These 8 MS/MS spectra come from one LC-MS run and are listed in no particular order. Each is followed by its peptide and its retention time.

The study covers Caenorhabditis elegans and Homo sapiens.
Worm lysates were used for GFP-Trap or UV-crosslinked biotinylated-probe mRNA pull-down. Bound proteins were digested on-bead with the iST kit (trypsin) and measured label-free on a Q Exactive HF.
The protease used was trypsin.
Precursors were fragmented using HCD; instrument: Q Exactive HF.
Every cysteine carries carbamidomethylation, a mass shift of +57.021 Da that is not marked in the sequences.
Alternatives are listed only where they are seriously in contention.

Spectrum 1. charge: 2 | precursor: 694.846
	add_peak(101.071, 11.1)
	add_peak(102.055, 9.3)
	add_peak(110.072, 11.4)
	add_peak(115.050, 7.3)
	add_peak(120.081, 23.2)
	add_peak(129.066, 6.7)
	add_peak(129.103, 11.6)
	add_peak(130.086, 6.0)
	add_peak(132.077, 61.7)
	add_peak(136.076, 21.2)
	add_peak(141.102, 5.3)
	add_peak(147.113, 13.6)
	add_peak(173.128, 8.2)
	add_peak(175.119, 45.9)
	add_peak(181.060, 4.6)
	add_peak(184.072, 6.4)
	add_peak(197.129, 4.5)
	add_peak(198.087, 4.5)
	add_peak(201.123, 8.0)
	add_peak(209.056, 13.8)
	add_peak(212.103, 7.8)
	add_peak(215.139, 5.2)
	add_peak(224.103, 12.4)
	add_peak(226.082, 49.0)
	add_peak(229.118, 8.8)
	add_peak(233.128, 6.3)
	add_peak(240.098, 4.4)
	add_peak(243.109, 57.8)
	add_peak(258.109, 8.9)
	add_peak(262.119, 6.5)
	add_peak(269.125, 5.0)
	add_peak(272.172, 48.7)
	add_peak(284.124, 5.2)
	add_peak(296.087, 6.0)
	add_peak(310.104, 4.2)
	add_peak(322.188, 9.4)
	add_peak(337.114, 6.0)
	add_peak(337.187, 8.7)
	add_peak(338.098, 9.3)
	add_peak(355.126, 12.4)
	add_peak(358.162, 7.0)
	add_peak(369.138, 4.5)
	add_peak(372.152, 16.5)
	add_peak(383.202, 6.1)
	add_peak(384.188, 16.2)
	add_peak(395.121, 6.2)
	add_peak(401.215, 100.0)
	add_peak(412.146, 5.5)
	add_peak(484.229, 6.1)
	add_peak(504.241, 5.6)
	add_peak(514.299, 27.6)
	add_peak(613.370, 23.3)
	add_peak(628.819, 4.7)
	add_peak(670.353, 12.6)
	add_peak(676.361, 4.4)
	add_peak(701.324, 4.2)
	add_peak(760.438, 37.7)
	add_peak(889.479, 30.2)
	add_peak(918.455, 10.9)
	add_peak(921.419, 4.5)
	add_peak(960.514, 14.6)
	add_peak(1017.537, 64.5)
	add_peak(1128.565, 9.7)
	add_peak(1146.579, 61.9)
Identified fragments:
ion	m/z
y1 +R	175.119
y3 +PE	401.215
y4 +I	514.299
y5 +V	613.370
y6 +F	760.438
y7 +E	889.479
y8 +A	960.514
y9 +G	1017.537
y10 +E	1146.579
b2 +NQ	243.109
b3 +E	372.152
y3-H2O	383.202
y3-NH3	384.188
y10-H2O	1128.565
y11-H2O++	628.819
b2-NH3	226.082
b3-NH3	355.126
b4-NH3	412.146
GA internal	129.066
QE-H2O internal	240.098
QE internal	258.109
Q immonium	101.071
E immonium	102.055
F immonium	120.081
Assignment: NQEGAEFVIPER, secure, 99%
RT (min): 88.3

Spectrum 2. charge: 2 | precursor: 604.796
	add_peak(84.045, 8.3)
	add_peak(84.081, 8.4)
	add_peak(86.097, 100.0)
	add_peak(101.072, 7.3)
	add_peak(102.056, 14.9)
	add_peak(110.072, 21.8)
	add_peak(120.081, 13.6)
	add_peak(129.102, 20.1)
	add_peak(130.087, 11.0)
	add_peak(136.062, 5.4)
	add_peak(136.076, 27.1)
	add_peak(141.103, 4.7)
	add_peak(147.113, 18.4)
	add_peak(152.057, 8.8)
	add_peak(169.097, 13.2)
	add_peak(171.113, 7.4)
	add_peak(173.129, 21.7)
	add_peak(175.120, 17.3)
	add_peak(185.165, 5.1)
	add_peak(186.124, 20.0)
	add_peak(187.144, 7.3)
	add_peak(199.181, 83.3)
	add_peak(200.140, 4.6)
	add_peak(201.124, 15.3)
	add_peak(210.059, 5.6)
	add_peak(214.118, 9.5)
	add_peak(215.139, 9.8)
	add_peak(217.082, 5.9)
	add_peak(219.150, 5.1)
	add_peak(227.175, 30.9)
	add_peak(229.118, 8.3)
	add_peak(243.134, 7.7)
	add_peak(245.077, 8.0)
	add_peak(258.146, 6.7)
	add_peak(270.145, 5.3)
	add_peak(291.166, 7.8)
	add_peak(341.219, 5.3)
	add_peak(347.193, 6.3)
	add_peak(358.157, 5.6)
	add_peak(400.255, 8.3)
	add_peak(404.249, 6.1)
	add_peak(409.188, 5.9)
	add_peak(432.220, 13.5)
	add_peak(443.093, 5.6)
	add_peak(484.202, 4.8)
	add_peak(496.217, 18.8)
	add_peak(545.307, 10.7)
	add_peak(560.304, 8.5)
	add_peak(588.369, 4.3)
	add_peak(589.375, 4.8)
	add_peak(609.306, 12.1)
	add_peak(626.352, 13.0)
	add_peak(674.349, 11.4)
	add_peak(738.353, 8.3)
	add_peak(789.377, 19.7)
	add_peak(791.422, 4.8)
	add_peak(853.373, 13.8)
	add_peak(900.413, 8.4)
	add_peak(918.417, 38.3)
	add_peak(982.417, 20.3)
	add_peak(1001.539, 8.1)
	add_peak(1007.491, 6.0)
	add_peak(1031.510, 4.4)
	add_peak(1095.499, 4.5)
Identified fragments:
ion	m/z
y1 +R	175.120
y3 +SM[Oxidation]	409.188
y4 +S	496.217
y5 +L	609.306
y6 +E	738.353
y7 +D	853.373
y8 +E	982.417
y9 +L	1095.499
b2 +LL	227.175
y4-CH4SO	432.220
y5-CH4SO	545.307
y6-CH4SO	674.349
y7-CH4SO	789.377
y8-CH4SO	918.417
a2	199.181
E-H2O immonium	84.045
L/I immonium	86.097
E immonium	102.056
Assignment: LLEDELSSM[Oxidation]R, secure, 99%
RT (min): 69.3

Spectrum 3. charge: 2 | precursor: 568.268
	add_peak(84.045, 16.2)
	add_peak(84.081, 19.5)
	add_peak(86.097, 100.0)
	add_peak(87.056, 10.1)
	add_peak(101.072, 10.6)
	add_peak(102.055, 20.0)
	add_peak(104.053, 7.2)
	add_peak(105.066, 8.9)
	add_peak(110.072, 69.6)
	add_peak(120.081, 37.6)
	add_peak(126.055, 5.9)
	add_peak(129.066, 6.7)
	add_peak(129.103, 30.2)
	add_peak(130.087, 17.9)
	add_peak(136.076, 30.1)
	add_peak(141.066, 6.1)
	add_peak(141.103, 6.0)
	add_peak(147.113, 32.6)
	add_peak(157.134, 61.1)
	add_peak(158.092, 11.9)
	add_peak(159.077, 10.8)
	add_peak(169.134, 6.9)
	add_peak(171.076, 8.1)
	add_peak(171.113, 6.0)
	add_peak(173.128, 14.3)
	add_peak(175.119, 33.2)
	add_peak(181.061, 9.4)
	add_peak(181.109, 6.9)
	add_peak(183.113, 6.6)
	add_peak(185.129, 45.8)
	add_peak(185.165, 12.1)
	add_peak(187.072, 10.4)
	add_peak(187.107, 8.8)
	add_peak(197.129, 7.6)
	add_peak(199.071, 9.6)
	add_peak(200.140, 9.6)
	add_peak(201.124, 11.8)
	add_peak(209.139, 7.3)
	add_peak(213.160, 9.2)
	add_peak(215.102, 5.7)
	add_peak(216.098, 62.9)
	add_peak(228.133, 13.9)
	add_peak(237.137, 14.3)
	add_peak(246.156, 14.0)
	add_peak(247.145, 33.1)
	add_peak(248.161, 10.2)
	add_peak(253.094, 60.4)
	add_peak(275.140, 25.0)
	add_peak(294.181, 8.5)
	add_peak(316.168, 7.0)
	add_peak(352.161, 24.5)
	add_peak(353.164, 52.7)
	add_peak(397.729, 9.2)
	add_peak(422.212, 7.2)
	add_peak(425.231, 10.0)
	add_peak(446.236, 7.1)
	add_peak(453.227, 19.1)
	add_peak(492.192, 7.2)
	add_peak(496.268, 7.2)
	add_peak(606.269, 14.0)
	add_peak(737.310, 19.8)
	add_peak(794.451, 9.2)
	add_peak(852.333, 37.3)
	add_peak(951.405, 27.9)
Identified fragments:
ion	m/z
y1 +R	175.119
y2 +A	246.156
y4 +AE	446.236
y5 +C	606.269
y6 +M	737.310
y7 +D	852.333
y8 +V	951.405
b2 +AL	185.129
y1-NH3	158.092
a2	157.134
E-H2O immonium	84.045
L/I immonium	86.097
E immonium	102.055
M immonium	104.053
Assignment: ALVDMCAEAR, secure, 99%
RT (min): 67.4

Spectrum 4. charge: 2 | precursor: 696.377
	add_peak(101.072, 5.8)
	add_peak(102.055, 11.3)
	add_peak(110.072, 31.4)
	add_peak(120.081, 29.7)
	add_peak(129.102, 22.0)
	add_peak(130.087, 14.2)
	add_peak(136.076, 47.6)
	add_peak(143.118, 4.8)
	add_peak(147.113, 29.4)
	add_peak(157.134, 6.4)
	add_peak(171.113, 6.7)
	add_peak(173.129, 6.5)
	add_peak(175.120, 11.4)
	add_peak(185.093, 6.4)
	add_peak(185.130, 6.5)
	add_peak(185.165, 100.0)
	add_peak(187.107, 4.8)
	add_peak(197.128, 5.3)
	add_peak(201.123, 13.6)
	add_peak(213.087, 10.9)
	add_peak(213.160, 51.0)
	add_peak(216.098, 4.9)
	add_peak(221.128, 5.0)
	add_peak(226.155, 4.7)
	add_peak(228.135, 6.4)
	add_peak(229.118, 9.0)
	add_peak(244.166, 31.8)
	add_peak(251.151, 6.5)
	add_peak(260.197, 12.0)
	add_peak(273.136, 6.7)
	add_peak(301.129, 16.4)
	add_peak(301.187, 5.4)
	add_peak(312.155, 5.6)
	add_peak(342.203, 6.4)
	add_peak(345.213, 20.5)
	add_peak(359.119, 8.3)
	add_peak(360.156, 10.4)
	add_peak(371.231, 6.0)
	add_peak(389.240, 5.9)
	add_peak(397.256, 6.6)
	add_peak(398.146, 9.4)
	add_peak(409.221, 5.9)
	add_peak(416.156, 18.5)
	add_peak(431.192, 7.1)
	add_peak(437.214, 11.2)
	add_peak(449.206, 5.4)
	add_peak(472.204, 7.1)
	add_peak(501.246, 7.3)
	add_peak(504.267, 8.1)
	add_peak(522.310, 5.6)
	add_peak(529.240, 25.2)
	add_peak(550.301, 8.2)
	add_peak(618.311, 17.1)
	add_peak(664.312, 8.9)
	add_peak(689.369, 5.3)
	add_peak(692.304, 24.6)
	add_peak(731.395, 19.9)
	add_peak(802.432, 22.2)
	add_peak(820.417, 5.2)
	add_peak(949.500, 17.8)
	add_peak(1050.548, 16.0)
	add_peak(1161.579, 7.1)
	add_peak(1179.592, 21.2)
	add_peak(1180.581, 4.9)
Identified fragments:
ion	m/z
y1 +K	147.113
y2 +I	260.197
y3 +E	389.240
y4 +D	504.267
y5 +N	618.311
y6 +L	731.395
y7 +A	802.432
y8 +F	949.500
y9 +T	1050.548
y10 +E	1179.592
b2 +IV	213.160
b3 +E	342.203
y1-H2O	129.102
y1-NH3	130.087
y3-H2O	371.231
y10-H2O	1161.579
a2	185.165
AL-CO internal	157.134
AL internal	185.130
VE-CO internal	201.123
LN internal	228.135
VE internal	229.118
NDE internal	359.119
ETFA internal	449.206
LNDE internal	472.204
E immonium	102.055
F immonium	120.081
Assignment: IVETFALNDEIK, secure, 99%
RT (min): 112.9

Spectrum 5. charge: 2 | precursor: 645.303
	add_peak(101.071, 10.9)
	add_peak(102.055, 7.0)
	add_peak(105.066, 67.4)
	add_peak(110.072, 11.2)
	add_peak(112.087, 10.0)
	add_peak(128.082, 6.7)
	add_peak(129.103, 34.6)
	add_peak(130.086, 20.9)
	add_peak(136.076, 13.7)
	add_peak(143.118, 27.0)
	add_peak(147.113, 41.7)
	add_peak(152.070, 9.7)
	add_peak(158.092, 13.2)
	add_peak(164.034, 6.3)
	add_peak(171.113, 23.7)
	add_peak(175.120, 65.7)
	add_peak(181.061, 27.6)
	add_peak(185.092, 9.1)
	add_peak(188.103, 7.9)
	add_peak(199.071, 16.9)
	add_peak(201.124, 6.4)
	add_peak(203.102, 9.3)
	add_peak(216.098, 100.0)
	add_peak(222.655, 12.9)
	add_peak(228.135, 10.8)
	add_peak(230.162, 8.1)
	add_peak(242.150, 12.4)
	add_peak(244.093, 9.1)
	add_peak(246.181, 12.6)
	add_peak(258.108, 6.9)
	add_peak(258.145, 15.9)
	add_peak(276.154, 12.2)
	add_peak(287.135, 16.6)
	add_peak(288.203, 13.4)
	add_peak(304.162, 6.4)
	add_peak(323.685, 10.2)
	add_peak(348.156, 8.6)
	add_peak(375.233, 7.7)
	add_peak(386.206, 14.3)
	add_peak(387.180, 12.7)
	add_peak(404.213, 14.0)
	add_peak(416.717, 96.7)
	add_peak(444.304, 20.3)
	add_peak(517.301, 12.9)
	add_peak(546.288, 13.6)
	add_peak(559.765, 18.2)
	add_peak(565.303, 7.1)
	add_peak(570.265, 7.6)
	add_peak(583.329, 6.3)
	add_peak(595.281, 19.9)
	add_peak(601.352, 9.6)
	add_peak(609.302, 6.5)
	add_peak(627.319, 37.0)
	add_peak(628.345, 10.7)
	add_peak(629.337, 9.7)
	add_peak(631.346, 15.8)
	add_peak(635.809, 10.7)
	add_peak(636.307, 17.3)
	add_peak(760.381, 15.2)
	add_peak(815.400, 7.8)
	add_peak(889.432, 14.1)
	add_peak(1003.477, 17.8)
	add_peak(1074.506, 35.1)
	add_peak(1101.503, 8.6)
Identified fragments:
ion	m/z
y1 +K	147.113
y2 +E	276.154
y3 +Q	404.213
y4 +L	517.301
y5 +N	631.346
y6 +E	760.381
y7 +E	889.432
y8 +N	1003.477
y9 +A	1074.506
b2 +SQ	216.098
b3 +A	287.135
y1-H2O	129.103
y1-NH3	130.086
y2-H2O	258.145
y3-H2O	386.206
y3-NH3	387.180
b2-NH3	199.071
a2	188.103
prec-H2O++	636.307
Q immonium	101.071
E immonium	102.055
Assignment: SQANEENLQEK, secure, 99%
RT (min): 18.2

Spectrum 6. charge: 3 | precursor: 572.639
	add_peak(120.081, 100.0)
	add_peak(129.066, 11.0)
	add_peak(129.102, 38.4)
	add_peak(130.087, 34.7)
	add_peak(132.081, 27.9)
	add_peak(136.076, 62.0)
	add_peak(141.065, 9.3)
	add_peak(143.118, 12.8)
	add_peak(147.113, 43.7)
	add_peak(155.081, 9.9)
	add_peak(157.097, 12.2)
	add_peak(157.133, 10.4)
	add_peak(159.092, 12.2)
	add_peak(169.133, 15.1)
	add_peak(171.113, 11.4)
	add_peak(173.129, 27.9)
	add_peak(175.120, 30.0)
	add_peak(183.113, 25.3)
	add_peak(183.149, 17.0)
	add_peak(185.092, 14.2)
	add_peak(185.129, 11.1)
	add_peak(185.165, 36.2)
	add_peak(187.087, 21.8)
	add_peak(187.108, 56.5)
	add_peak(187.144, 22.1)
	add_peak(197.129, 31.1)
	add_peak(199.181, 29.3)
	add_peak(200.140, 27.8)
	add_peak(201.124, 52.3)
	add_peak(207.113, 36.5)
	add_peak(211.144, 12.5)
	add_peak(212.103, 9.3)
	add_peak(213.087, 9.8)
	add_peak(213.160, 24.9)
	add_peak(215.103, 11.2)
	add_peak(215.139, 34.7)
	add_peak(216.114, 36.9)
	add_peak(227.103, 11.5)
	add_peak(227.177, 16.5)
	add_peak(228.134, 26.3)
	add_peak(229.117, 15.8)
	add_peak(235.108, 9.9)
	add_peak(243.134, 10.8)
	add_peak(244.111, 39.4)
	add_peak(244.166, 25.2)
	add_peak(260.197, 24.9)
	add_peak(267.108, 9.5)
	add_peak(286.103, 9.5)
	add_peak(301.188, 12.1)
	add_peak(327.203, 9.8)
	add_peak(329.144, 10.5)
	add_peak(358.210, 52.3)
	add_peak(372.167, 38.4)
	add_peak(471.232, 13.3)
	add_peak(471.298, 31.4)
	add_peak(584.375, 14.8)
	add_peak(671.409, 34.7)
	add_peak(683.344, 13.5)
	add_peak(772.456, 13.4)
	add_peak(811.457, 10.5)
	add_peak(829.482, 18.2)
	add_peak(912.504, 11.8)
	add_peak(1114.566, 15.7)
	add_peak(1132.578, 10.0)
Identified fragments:
ion	m/z
y1 +K	147.113
y2 +P	244.166
y3 +G	301.188
y4 +G	358.210
y5 +I	471.298
y6 +L	584.375
y7 +S	671.409
y8 +T	772.456
y9 +G	829.482
y12 +SDT	1132.578
b2 +GW	244.111
b3 +Q	372.167
b4 +V	471.232
y1-H2O	129.102
y1-NH3	130.087
y7-H2O++	327.203
y9-H2O	811.457
y10-H2O	912.504
y12-H2O	1114.566
a2	216.114
GGP internal	212.103
IGG internal	228.134
W immonium	159.092
Assignment: GWQVISDTGTSLIGGPK, secure, 99%
RT (min): 134.2

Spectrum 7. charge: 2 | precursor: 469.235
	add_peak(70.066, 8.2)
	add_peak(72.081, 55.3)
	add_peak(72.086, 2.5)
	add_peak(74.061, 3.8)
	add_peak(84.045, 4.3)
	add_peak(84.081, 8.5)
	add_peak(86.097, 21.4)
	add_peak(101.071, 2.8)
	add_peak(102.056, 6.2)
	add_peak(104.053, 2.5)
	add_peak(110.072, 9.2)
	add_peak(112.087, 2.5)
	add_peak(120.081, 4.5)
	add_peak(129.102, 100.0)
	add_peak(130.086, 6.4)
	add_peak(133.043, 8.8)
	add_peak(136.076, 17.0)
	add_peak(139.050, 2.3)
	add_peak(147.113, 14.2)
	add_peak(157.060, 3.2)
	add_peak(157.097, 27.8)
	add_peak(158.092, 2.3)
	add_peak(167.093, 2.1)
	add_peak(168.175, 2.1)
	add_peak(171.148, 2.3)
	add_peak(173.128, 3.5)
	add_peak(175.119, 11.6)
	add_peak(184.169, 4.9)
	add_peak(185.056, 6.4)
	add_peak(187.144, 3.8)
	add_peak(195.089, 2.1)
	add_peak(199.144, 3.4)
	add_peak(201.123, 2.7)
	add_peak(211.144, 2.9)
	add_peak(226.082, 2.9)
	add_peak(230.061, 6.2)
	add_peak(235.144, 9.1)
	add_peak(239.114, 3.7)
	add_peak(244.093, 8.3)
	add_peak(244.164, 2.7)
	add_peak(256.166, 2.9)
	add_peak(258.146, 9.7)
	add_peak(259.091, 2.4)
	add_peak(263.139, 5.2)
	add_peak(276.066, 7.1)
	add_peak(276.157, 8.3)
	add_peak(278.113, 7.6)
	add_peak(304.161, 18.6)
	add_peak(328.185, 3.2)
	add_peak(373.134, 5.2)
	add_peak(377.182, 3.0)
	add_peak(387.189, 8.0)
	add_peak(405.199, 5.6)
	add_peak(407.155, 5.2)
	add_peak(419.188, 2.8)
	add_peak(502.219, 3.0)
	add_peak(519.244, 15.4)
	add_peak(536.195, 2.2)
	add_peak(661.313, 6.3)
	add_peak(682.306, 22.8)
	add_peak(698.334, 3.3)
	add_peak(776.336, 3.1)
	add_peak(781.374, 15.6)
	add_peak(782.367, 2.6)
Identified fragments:
ion	m/z
y1 +K	147.113
y2 +E	276.157
y3 +E	405.199
y4 +N	519.244
y5 +Y	682.306
y6 +V	781.374
b2 +GV	157.097
b3 +V	256.166
y1-NH3	130.086
y2-H2O	258.146
y3-H2O	387.189
y4-NH3	502.219
a2	129.102
VV-CO internal	171.148
VV internal	199.144
NE-H2O internal	226.082
VY-CO internal	235.144
NE internal	244.093
EE internal	259.091
VY internal	263.139
YN internal	278.113
NEE internal	373.134
VYN internal	377.182
YNE internal	407.155
V immonium	72.081
E-H2O immonium	84.045
K-NH3 immonium	84.081
E immonium	102.056
Y immonium	136.076
Assignment: GVVYNEEK, secure, 99%
RT (min): 22.3

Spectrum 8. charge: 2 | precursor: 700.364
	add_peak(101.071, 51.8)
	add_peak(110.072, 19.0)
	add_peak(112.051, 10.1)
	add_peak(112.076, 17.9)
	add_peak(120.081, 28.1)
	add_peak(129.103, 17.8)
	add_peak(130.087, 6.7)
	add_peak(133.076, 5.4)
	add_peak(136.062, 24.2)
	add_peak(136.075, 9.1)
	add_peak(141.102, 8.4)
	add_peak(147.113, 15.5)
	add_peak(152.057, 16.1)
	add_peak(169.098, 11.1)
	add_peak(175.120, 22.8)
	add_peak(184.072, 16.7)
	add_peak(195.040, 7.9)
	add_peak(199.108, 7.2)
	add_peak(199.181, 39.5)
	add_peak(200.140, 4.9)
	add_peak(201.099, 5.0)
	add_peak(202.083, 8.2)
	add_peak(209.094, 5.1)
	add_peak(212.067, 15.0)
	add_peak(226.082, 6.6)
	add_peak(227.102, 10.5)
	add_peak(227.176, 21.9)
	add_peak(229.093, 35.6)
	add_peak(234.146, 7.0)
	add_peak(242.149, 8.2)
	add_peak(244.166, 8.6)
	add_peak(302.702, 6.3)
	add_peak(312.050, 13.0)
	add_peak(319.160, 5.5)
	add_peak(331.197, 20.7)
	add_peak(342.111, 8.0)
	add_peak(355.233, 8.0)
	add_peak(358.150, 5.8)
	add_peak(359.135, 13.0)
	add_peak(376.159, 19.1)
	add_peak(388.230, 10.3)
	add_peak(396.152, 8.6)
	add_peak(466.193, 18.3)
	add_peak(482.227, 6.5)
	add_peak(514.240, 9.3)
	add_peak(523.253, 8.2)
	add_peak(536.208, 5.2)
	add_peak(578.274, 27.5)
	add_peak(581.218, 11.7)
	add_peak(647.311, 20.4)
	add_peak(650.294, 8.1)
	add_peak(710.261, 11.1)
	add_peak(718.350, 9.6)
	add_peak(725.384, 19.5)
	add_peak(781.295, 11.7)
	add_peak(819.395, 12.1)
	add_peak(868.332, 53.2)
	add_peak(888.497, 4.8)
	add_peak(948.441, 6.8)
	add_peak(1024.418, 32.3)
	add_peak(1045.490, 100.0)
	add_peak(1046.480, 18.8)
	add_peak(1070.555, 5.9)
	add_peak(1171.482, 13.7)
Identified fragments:
ion	m/z
y1 +R	175.120
y3 +VN	388.230
y6 +SGD	647.311
y7 +A	718.350
y8 +T	819.395
y9 +E	948.441
y10 +P	1045.490
y10++	523.253
b2 +LL	227.176
b3 +Q	355.233
y10-H2O++	514.240
y11-H2O++	578.274
a2	199.181
Q immonium	101.071
Assignment: LLQPETASGDVNR, secure, 99%
RT (min): 55.6